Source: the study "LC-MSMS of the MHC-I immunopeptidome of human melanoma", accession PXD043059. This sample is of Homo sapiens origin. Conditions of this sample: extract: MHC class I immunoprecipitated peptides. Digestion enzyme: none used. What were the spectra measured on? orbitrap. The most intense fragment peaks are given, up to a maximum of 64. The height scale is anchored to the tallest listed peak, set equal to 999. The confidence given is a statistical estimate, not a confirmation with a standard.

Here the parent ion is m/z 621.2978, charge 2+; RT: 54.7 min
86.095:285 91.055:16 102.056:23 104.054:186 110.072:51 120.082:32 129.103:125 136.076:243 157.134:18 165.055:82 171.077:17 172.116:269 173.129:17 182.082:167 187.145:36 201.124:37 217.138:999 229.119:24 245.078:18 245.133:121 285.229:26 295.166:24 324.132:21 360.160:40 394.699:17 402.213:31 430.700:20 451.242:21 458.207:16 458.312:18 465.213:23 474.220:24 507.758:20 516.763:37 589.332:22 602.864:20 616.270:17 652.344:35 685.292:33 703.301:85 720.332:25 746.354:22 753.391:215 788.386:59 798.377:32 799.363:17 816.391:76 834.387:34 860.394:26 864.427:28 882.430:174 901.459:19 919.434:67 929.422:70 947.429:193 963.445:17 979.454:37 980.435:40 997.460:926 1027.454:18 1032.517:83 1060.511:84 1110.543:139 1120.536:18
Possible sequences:
#1 MIDETRNSLY 99%
Modified residues: none | Precursor error: +4.2 ppm | Bonds covered: 9 of 9 | Source protein: MICOS complex subunit MIC60 (IMMT, Q16891) | Position in protein: 647-656 | Precursor neutral mass: 1240.581 Da
Peak annotations: 86.095: immonium L/I | 102.056: immonium E | 104.054: immonium M | 136.076: immonium Y | 173.129: int(SL-CO) | 182.082: y1 | 201.124: int(SL) | 217.138: a2 | 229.119: int(ID) | 245.078: int(DE) | 245.133: b2 | 295.166: y2 | 360.160: b3 | 430.700: b7²⁺ | 465.213: b8-H2O²⁺ | 474.220: b8²⁺ | 652.344: y5 | 746.354: b6 | 753.391: y6 | 860.394: b7 | 864.427: y7-H2O | 882.430: y7 | 919.434: a8 | 929.422: b8-H2O | 947.429: b8 | 979.454: y8-H2O | 980.435: y8-NH3 | 997.460: y8 | 1032.517: a9 | 1060.511: b9 | 1110.543: y9